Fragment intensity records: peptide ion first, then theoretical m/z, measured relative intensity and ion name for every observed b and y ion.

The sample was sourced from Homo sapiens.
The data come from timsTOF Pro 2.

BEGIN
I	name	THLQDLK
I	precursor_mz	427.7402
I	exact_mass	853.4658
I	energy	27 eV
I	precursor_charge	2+
m/z & abundance & Ion \\
239.1139 & 30 & b2 \\
260.1969 & 35 & y2 \\
352.1979 & 22 & b3 \\
375.2238 & 15 & y3 \\
480.2565 & 23 & b4 \\
503.2824 & 13 & y4 \\
595.2834 & 76 & b5 \\
616.3665 & 100 & y5 \\
708.3675 & 17 & b6 \\
753.4254 & 14 & y6 \\
END

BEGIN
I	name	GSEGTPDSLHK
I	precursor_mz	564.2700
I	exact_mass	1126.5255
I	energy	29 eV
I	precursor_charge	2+
m/z & abundance & Ion \\
284.1717 & 85 & y2 \\
696.3675 & 84 & y6 \\
797.4152 & 90 & y7 \\
854.4366 & 43 & y8 \\
981.4272 & 18 & b10 \\
983.4792 & 100 & y9 \\
END

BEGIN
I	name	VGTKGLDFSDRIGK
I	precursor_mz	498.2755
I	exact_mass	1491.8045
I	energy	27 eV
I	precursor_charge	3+
m/z & abundance & Ion \\
317.2183 & 25 & y3 \\
336.1898 & 10 & b7^2+ \\
338.1928 & 22 & y6^2+ \\
386.2398 & 37 & b4 \\
411.7271 & 32 & y7^2+ \\
469.2405 & 41 & y8^2+ \\
473.3195 & 8 & y4 \\
510.7535 & 24 & b10^2+ \\
525.7825 & 32 & y9^2+ \\
554.2933 & 50 & y10^2+ \\
556.3453 & 11 & b6 \\
588.3464 & 73 & y5 \\
588.8040 & 38 & b11^2+ \\
618.3408 & 43 & y11^2+ \\
645.3461 & 29 & b12^2+ \\
668.8646 & 35 & y12^2+ \\
671.3723 & 100 & b7 \\
673.8568 & 26 & b13^2+ \\
675.3784 & 18 & y6 \\
697.3754 & 97 & y13^2+ \\
818.4407 & 19 & b8 \\
822.4468 & 28 & y7 \\
937.4738 & 32 & y8 \\
1020.4996 & 10 & b10 \\
1107.5793 & 17 & y10 \\
END

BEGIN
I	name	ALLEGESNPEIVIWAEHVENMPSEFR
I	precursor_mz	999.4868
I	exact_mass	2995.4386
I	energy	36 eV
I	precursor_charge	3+
m/z & abundance & Ion \\
298.2125 & 64 & b3 \\
427.2551 & 12 & b4 \\
484.2766 & 59 & b5 \\
613.3192 & 26 & b6 \\
814.3941 & 12 & b8 \\
1092.0331 & 77 & y18^2+ \\
1149.0546 & 29 & y19^2+ \\
1192.5706 & 89 & y20^2+ \\
1285.6027 & 100 & y22^2+ \\
1350.1239 & 61 & y23^2+ \\
1406.6660 & 64 & y24^2+ \\
END

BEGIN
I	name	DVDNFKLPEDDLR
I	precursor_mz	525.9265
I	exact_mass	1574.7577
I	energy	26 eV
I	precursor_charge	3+
m/z & abundance & Ion \\
288.2030 & 43 & y2 \\
566.8035 & 100 & y9^2+ \\
623.8250 & 81 & y10^2+ \\
647.2995 & 22 & y5 \\
681.3384 & 73 & y11^2+ \\
701.3303 & 22 & b12^2+ \\
744.3522 & 73 & y6 \\
832.4199 & 51 & b7 \\
857.4363 & 33 & y7 \\
985.5313 & 24 & y8 \\
END

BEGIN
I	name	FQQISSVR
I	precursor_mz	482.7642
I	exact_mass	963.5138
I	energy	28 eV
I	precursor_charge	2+
m/z & abundance & Ion \\
274.1874 & 3 & y2 \\
276.1343 & 7 & b2 \\
361.2194 & 3 & y3 \\
404.1928 & 8 & b3 \\
448.2514 & 19 & y4 \\
517.2769 & 2 & b4 \\
561.3355 & 31 & y5 \\
604.3090 & 3 & b5 \\
689.3940 & 100 & y6 \\
817.4526 & 11 & y7 \\
END